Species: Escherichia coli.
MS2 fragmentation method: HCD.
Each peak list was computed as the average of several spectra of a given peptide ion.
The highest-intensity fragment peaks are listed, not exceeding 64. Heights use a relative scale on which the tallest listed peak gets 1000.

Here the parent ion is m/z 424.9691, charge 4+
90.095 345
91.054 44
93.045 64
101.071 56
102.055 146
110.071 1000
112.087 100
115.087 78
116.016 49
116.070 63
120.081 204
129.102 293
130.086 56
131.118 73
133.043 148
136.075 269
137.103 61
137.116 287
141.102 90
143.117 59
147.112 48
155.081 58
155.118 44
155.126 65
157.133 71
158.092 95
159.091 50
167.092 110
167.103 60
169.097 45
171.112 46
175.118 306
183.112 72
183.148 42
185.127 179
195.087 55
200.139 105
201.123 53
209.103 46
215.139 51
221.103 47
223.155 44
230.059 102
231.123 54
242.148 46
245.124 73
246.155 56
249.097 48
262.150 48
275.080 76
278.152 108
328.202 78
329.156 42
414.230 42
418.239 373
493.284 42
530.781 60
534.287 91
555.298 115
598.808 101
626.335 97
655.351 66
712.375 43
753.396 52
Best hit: IC[Carbamidomethyl]NLEGRDIAHGVSR [near certain]
Modified residues: carbamidomethylation on C2 | Formula: C69H117N25O23S | Calculated monoisotopic mass: 1695.8475 Da | Share of listed intensity explained: 42% | Taxon: Escherichia coli | Residues whose order the peaks leave open: I1-C2, G6-I9, G12-V13
Marked peaks: immonium E at 102.055, immonium H at 110.071, immonium R-NH3 at 112.087, immonium C(cam) at 133.043, y1-NH3 at 158.092, y1 at 175.118, y2-NH3 at 245.124, y2 at 262.150, y5++ at 278.152, int(GRD) at 329.156, y4 at 418.239, y10++ at 534.287, y5 at 555.298, y11++ at 598.808, y6 at 626.335, y12++ at 655.351, y13++ at 712.375